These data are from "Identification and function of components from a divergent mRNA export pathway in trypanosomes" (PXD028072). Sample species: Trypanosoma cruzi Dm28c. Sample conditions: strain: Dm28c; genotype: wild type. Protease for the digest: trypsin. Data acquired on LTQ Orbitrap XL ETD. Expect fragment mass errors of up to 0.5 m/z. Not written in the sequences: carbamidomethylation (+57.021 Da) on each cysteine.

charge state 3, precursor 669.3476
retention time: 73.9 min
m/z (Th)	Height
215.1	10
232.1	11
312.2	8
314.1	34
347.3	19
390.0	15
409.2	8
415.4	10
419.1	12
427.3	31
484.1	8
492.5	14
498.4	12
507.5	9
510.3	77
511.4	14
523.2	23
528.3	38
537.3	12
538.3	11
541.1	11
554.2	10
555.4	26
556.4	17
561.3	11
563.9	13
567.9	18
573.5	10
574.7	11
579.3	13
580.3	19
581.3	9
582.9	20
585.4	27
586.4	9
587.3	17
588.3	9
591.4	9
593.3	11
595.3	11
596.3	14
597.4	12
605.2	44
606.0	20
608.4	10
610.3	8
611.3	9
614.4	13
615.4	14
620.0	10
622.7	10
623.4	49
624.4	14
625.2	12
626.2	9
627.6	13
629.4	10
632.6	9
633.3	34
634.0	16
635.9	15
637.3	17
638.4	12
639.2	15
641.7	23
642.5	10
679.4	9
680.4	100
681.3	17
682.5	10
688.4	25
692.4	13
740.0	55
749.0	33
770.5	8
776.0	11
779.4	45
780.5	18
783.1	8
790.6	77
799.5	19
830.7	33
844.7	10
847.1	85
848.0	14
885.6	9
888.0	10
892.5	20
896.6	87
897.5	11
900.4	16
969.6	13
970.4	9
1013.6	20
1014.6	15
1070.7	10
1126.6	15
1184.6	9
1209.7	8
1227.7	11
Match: DVVITPEMVGSVVGIYN[+0.9840]GR
Certainty: firm, 99%
Modified residues: deamidation on N17
Chemical formula: C88H144N22O29S
Precursor mass error: +1.0 ppm
Explained intensity: 47%
Bonds covered: 11 of 18
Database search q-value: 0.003
Taxon: Trypanosoma cruzi
Precursor neutral mass: 2005.021 Da
Order taken from the database: D1-V2, P6-M8, V9-V12, G18-R19
Labelled peaks: 232.1 [y2] | 314.1 [b3] | 347.3 [y3] | 409.2 [b4-H2O] | 427.3 [b4] | 484.1 [b9-H2O²⁺] | 510.3 [y4] | 511.4 [y4 isotope] | 528.3 [b5] | 561.3 [y11²⁺] | 614.4 [b12²⁺] | 623.4 [y5] | 624.4 [y5 isotope] | 680.4 [y6] | 681.3 [y6 isotope] | 692.4 [b14²⁺] | 740.0 [y14²⁺] | 749.0 [b15²⁺] | 779.4 [y7] | 780.5 [y7 isotope] | 790.6 [y15²⁺] | 830.7 [b16²⁺] | 847.1 [y16²⁺] | 896.6 [y17²⁺] | 1209.7 [b12-H2O] | 1227.7 [b12]